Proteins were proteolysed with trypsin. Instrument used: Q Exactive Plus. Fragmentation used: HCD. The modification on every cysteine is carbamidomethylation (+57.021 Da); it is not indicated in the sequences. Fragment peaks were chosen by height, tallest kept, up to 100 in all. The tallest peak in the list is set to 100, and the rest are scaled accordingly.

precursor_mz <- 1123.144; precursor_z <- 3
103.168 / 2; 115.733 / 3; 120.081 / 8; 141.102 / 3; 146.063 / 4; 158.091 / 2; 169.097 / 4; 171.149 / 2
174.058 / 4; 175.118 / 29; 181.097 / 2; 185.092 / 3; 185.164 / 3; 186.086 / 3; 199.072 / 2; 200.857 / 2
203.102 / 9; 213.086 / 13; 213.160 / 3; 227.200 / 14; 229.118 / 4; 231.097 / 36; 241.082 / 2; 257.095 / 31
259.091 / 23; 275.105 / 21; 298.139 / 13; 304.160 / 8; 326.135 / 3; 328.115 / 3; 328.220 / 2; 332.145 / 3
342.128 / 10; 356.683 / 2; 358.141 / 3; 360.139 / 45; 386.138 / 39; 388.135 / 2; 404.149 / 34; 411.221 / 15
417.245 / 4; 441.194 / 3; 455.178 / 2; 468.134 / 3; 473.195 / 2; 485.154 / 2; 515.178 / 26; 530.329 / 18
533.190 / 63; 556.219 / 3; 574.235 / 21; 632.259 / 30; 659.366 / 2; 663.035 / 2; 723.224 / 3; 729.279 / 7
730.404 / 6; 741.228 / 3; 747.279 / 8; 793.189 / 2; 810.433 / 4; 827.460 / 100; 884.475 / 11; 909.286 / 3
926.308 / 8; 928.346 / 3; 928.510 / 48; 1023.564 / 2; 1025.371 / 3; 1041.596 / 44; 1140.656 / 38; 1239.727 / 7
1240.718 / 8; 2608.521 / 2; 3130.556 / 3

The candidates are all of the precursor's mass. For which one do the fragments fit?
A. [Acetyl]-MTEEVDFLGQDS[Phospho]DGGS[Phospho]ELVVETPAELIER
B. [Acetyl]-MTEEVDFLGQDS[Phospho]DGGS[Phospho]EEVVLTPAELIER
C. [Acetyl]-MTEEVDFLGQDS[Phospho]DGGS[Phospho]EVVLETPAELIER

Option: B; peptide: [Acetyl]-MTEEVDFLGQDS[Phospho]DGGS[Phospho]EEVVLTPAELIER. Tally of matched b and y ions: 14 for A, 17 for B and 14 for C.

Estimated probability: 99%
Peak labels: 120.081 is immonium F, 141.102 is internal PA-28, 146.063 is a1, 158.091 is y1-17, 169.097 is internal PA, 174.058 is b1, 175.118 is y1, 185.164 is internal VL-28, 186.086 is internal GQ, 203.102 is internal TE-28, 213.086 is internal TE-18, 213.160 is internal VL, 229.118 is internal EV, 231.097 is internal TE, 241.082 is internal EE-18, 257.095 is b2-18, 259.091 is internal EE, 275.105 is b2, 298.139 is internal PAE, 304.160 is y2, 342.128 is internal TEE-18, 360.139 is internal TEE, 386.138 is b3-18, 404.149 is b3, 411.221 is internal PAEL, 417.245 is y3, 515.178 is b4-18, 530.329 is y4, 533.190 is b4, 632.259 is b5, 659.366 is y5, 729.279 is b6-18, 730.404 is y6, 747.279 is b6, 810.433 is y7-17, 827.460 is y7, 928.510 is y8, 1041.596 is y9, 1140.656 is y10, 1239.727 is y11